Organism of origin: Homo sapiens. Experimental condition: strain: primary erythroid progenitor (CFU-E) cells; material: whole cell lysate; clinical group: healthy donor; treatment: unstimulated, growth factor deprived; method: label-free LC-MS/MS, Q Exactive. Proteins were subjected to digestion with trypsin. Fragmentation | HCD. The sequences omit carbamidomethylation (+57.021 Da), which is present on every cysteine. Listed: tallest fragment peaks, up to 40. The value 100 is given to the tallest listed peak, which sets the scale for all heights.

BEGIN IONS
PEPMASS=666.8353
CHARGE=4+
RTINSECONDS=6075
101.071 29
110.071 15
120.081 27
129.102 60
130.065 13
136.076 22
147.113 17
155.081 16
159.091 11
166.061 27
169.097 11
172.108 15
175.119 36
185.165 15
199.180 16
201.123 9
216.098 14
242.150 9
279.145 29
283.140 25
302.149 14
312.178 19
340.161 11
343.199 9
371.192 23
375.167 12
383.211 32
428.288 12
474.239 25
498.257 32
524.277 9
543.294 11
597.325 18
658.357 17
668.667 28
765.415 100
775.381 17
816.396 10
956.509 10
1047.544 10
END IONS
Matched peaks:
175.119 y1+
312.178 y2+
498.257 y3+
597.325 y4+
765.415 y6+
383.211 y6++
1047.544 y9+
524.277 y9++
375.167 b3+
474.239 b4+
775.381 b7+
155.081 int. PG
169.097 int. PA
216.098 int. QS
242.150 int. LQ
283.140 int. PGQ
302.149 int. PGF
340.161 int. GPGQ
343.199 int. KDV
543.294 int. PGFLQ
101.071 immonium Q
110.071 immonium H
120.081 immonium F
159.091 immonium W
Putative peptide: MKDVPGFLQQSQNSGPGQPAVWHR
Confidence in the match: very likely
Close rivals: none close
Modified residues: none
Formula: C117H178N36O34S
Calculated monoisotopic mass: 2663.3027 Da
Precursor mass error: +3.5 ppm
Share of listed intensity explained: 61%
Source protein: 26S proteasome non-ATPase regulatory subunit 13 (PSMD13, Q9UNM6)
Protein's organism: Homo sapiens
Precursor neutral mass: 2663.312 Da
Order not fixed by the main ion series: M1-D3, P5-F7, L8-G15, P16-Q18, P19-A20